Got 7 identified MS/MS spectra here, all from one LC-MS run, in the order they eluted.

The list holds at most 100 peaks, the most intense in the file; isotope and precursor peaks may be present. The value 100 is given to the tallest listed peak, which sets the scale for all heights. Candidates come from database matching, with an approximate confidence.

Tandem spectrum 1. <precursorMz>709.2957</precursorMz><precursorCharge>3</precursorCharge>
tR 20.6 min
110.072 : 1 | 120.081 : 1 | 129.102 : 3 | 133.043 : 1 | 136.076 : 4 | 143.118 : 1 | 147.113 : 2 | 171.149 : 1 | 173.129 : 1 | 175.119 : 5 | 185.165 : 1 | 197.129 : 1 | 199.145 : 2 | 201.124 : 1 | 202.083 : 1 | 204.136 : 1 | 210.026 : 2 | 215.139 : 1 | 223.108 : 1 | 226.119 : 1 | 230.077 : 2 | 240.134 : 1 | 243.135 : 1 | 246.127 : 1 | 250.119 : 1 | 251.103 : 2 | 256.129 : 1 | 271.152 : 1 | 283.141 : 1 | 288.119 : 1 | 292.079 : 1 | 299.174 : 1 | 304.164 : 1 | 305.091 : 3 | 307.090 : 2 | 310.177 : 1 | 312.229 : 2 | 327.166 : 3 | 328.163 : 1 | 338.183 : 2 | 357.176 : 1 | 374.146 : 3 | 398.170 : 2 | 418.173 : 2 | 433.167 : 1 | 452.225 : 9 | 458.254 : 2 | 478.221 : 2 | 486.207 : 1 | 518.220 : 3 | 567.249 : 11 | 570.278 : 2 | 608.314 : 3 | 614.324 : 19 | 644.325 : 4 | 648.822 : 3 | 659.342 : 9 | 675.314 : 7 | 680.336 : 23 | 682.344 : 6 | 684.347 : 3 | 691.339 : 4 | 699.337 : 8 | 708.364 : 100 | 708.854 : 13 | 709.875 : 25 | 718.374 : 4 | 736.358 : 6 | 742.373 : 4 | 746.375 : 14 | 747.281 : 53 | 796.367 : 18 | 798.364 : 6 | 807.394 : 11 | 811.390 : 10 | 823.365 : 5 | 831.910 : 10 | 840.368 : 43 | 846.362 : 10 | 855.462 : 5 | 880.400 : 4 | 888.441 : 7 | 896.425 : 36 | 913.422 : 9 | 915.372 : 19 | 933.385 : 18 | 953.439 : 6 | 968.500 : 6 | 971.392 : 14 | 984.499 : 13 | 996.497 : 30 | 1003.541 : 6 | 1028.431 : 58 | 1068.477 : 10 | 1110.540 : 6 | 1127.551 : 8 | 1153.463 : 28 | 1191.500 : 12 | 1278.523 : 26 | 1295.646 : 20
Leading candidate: RNSC(cam)NDVSYGMC(cam)IDNYR picked at isotope +2 - 0.99
Mods: carbamidomethylation on C4 and carbamidomethylation on C12; Chemical formula: C84H130N28O31S3; Theoretical neutral mass: 2122.8619 Da; Protein: Uncharacterized protein (PPAR00522_LOCUS1802, A0A7S0UKM7); Protein positions: 111-127; Order taken from the database: R1-N2, S3-C4, N5-D6
Marked peaks: C(cam) immonium (133.04); Y immonium (136.08); y1 (175.12); internal-NS (202.08); internal-SY-CO (223.11); internal-ND (230.08); internal-SY (251.10); b2 (271.15); internal-MC(cam) (292.08); y2 (338.18); b6^2 (374.15); y3 (452.23); y7^2 (486.21); b4 (518.22); y4 (567.25); y5 (680.34); b6 (747.28); y6 (840.37); b7 (846.36); b8-H2O (915.37); b8 (933.39); y8 (1028.43); b10 (1153.46); y9 (1191.50); y10 (1278.52)

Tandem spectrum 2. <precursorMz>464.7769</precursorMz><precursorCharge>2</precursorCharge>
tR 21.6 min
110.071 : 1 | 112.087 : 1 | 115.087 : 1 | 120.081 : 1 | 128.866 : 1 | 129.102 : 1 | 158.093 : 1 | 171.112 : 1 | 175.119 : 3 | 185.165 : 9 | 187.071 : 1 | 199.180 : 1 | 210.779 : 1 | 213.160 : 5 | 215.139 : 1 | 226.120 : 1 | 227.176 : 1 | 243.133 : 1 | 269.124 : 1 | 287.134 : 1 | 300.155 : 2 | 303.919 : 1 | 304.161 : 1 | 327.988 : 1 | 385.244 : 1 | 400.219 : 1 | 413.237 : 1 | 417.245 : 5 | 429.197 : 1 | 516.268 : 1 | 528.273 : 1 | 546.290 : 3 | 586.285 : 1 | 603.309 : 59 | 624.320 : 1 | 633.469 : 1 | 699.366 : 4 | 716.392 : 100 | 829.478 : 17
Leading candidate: VAQ(deam)LVIER - 0.90
Mods: deamidation on Q3; Chemical formula: C41H73N11O13; Theoretical neutral mass: 927.5389 Da; Protein: Deoxyuridine 5'-triphosphate nucleotidohydrolase (PPAR00522_LOCUS9159, A0A7S0V2X7); Protein positions: 175-182; Order taken from the database: none
Marked peaks: R-NH3 immonium (112.09); y1-NH3 (158.09); b2 (171.11); y1 (175.12); y2-NH3 (287.13); b3 (300.16); y2 (304.16); a4 (385.24); y3-NH3 (400.22); b4 (413.24); y3 (417.25); y7 (829.48)

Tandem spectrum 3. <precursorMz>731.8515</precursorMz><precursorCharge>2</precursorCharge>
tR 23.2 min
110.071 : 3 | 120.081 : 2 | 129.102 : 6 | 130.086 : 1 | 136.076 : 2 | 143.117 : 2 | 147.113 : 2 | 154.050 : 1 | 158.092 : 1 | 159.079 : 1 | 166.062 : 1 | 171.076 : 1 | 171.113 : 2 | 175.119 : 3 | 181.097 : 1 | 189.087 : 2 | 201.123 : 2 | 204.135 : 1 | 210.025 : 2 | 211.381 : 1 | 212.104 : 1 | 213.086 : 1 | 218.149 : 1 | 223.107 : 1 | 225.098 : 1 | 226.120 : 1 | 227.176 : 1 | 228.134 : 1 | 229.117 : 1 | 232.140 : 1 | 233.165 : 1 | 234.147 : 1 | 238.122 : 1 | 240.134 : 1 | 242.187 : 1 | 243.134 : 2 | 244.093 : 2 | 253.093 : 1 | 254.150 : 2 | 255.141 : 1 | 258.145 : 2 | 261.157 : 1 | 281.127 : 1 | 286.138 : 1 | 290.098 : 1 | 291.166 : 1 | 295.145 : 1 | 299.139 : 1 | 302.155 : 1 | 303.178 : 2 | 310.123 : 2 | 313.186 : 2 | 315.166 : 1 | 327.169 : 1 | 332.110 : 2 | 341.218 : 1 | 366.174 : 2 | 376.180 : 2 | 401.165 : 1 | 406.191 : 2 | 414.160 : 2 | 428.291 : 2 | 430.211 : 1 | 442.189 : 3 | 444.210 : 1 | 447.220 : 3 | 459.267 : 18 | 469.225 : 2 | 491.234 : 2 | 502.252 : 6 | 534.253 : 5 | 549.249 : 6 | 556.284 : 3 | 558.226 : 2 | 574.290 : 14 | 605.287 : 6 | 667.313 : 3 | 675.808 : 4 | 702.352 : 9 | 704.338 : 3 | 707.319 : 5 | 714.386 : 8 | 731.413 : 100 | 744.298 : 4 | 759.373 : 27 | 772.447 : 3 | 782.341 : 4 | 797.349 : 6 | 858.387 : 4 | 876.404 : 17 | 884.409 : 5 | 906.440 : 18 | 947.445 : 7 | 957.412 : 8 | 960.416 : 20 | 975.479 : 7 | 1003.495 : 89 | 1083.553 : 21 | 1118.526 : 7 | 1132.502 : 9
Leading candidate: GLSSDPFGQN(deam)GAVGR - 0.99
Mods: deamidation on N10; Chemical formula: C61H95N19O23; Theoretical neutral mass: 1461.6848 Da; Protein: Squalene cyclase N-terminal domain-containing protein (PPAR00522_LOCUS6556, A0A7S0UZ94); Protein positions: 444-458; Order taken from the database: G1-L2, G11-V13
Marked peaks: F immonium (120.08); a2 (143.12); y1-NH3 (158.09); b2 (171.11); y1 (175.12); internal-LS (201.12); internal-DP (213.09); internal-GAV (228.13); y2 (232.14); b3-H2O (240.13); internal-QN(deam) (244.09); b3 (258.15); internal-SSD (290.10); b4-H2O (327.17); internal-PFGQ (430.21); b5-H2O (442.19); y5 (459.27); y10^2 (502.25); y6 (574.29); y7 (702.35); y8 (759.37); y9 (906.44); y10 (1003.50); y11 (1118.53)

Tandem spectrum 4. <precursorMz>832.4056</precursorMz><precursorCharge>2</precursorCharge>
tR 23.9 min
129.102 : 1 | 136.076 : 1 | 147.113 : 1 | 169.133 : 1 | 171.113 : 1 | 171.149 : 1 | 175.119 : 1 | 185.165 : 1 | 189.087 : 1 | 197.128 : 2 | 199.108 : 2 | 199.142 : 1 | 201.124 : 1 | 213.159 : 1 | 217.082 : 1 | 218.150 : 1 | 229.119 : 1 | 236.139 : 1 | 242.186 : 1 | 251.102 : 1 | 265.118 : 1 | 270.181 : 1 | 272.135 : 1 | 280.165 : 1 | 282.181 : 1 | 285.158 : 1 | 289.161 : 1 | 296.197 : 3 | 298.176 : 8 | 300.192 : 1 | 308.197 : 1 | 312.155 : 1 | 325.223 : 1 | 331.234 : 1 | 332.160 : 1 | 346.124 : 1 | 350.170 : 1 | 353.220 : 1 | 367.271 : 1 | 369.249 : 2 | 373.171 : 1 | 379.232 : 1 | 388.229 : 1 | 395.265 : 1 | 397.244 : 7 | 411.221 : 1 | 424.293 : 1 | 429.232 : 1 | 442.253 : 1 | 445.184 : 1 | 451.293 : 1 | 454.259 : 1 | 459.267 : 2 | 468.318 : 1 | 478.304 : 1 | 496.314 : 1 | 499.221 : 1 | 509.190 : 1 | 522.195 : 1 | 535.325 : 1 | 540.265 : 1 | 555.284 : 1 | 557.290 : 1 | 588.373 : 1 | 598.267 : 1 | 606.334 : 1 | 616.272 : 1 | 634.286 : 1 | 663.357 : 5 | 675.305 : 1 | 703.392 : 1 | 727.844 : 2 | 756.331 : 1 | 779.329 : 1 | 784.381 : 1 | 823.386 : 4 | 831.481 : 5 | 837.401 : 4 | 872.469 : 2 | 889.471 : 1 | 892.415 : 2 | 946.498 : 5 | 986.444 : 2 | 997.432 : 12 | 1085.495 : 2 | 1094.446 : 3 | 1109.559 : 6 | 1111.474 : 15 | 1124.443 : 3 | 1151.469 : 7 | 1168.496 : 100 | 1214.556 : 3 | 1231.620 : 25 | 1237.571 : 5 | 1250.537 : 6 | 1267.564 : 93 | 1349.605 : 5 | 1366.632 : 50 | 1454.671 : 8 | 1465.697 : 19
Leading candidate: TPVVVGNC(pam)C(cam)GFAVNR - 0.90
Mods: propionamide on C8 and carbamidomethylation on C9; Chemical formula: C70H114N22O21S2; Theoretical neutral mass: 1662.7970 Da; Protein: 3-hydroxyacyl-CoA dehydrogenase (PPAR00522_LOCUS4198, A0A7S0UTE4); Protein positions: 485-499; Order taken from the database: T1-P2
Marked peaks: internal-PV-CO (169.13); a2 (171.11); internal-VV-CO (171.15); y1 (175.12); internal-PV (197.13); b2 (199.11); internal-VV (199.14); a3 (270.18); y2-NH3 (272.14); b3-H2O (280.17); y2 (289.16); internal-PVV (296.20); b3 (298.18); a4 (369.25); b4-H2O (379.23); y3 (388.23); internal-PVVV (395.27); b4 (397.24); internal-VGNC(pam) (445.18); y4 (459.27); a5 (468.32); b5-H2O (478.30); b5 (496.31); y8^2 (499.22); b6-H2O (535.33); y5 (606.33); y11^2 (634.29); y6 (663.36); y12-NH3^2 (675.31); y7 (823.39); y8 (997.43); y9-NH3 (1094.45); y9 (1111.47); y10-NH3 (1151.47); y10 (1168.50); y11-NH3 (1250.54); y11 (1267.56); y12-NH3 (1349.61); y12 (1366.63); y13 (1465.70)

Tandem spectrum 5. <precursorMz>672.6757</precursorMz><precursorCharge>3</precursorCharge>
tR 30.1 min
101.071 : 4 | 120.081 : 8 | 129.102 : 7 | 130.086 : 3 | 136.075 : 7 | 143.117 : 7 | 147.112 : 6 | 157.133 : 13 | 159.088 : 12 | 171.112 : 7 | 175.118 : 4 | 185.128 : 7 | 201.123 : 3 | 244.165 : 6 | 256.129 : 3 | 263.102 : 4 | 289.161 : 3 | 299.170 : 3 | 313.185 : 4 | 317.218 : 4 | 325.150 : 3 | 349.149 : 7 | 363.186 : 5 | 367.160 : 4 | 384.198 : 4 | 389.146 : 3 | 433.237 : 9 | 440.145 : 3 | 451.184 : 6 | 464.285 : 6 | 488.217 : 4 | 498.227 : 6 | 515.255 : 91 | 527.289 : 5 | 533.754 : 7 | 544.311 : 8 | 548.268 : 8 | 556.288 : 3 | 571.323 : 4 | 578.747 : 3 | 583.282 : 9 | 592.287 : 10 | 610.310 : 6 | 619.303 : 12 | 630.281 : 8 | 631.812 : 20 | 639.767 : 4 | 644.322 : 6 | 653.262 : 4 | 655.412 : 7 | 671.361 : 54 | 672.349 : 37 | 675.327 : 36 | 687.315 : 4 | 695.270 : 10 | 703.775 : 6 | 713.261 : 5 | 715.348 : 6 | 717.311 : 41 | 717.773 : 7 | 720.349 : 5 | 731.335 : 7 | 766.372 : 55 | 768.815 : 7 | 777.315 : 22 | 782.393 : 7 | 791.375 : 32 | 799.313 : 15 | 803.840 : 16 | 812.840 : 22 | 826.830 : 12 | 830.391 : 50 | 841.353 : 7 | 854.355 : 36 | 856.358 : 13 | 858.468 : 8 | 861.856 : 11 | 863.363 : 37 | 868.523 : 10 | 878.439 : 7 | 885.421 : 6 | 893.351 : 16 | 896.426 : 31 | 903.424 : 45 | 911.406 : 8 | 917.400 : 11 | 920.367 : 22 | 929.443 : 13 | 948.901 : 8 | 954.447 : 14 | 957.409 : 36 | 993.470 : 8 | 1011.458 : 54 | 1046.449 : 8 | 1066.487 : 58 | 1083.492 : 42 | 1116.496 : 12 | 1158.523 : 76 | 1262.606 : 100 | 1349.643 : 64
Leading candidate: GLQGPTISPVYHFAN(deam)GAASK - 0.98
Mods: deamidation on N15; Chemical formula: C91H138N24O28; Theoretical neutral mass: 2015.0112 Da; Order taken from the database: G1-L2, G4-P5, T6-I7, G16-S19
Marked peaks: Q immonium (101.07); F immonium (120.08); y1-H2O (129.10); y1-NH3 (130.09); Y immonium (136.08); a2 (143.12); y1 (147.11); b2 (171.11); internal-GPT (256.13); b3 (299.17); y5 (433.24); y10^2 (533.75); y6 (548.27); y11^2 (583.28); y7 (619.30); y12^2 (631.81); y13^2 (675.33); internal-PVYHFA (715.35); y8 (766.37); y15^2 (782.39); y9-H2O (885.42); y9 (903.42); y10 (1066.49); y12 (1262.61); y13 (1349.64)

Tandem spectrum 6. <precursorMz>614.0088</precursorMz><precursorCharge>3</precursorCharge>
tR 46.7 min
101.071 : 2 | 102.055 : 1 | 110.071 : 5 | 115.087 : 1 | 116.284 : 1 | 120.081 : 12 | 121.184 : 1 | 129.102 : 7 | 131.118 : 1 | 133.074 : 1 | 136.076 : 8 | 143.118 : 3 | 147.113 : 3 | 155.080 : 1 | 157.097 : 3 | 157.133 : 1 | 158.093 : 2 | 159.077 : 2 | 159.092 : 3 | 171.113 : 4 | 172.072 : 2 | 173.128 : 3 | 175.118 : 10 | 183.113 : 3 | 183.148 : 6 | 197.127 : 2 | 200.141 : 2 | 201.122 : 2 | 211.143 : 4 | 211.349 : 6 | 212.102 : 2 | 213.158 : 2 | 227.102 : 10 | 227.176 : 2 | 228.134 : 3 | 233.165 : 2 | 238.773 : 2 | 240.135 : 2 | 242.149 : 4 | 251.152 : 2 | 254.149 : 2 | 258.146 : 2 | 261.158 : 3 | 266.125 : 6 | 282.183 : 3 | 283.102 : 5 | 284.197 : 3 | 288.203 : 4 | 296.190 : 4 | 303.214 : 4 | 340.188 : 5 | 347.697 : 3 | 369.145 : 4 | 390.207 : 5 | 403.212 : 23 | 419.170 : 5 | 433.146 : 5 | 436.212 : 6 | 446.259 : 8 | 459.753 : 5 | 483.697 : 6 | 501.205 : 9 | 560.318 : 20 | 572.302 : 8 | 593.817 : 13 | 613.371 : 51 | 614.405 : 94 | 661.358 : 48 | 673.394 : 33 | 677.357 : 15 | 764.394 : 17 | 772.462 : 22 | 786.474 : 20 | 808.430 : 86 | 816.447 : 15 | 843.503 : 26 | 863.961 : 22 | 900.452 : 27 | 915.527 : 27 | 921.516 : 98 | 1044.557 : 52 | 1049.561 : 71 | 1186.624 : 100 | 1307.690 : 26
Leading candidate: IPEISIHQLFTGIQSR picked at isotope +1 - 0.99
Mods: none; Chemical formula: C83H135N23O24; Theoretical neutral mass: 1838.0050 Da; Protein: AAA+ ATPase domain-containing protein (PPAR00522_LOCUS9857, A0A7S0YFJ2); Protein positions: 321-336; Order taken from the database: I1-P2, I4-I6, G12-I13, Q14-S15
Marked peaks: Q immonium (101.07); E immonium (102.06); H immonium (110.07); F immonium (120.08); internal-GI-CO (143.12); y1-NH3 (158.09); internal-TG (159.08); internal-GI (171.11); internal-IS-CO (173.13); y1 (175.12); internal-IS-H2O (183.11); a2 (183.15); internal-IS (201.12); b2 (211.14); internal-PE (227.10); internal-LF-CO (233.17); internal-QL (242.15); internal-LF (261.16); internal-HQ (266.13); b3 (340.19); y3 (390.21); b8^2 (459.75); y5 (560.32); y10^2 (593.82); y6 (661.36); internal-PEISIH (677.36); y7 (808.43); y8 (921.52); y9 (1049.56); y10 (1186.62)

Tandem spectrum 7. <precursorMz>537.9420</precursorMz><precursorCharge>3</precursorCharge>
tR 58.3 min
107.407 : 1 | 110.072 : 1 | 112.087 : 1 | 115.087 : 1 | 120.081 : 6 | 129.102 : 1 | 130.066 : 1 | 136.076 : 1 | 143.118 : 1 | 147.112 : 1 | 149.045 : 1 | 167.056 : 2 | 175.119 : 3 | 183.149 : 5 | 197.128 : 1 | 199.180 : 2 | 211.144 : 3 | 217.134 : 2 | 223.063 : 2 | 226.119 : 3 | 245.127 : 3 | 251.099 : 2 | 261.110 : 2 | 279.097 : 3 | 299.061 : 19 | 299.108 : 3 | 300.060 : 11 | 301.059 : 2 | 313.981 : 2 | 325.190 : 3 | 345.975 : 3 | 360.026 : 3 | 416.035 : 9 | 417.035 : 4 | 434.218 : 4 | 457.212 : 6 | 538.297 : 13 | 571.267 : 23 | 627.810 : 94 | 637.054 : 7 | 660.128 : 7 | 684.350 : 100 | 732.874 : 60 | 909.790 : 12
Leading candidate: FPILLDAVASEMQR with a sodium ion in place of a proton (+21.982 Da); the site is not settled - 0.90
Protein: FAD-binding domain-containing protein (PPAR00522_LOCUS5801, A0A7S0UUD0); Protein positions: 424-437
Marked peaks: R-NH3 immonium (112.09); F immonium (120.08); y1 (175.12); internal-PI-CO (183.15); internal-PI (211.14); a2 (217.13); b2 (245.13); y3 (434.22); y8^2 (457.21); y10^2 (571.27); y11^2 (627.81); y12^2 (684.35); y13^2 (732.87)

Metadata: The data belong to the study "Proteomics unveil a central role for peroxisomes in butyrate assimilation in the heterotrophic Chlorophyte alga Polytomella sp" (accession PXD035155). Biological source: Polytomella sp. SAG 198.80. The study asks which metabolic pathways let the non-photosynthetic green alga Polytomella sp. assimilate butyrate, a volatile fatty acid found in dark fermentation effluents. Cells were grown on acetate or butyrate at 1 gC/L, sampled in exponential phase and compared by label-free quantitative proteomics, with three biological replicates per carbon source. Sample conditions: strain: SAG 198.80; material: cells; medium: HBP medium with butyrate (1 gC/L); time: exponential growth phase. Protease used: trypsin. Measured on Q Exactive HF.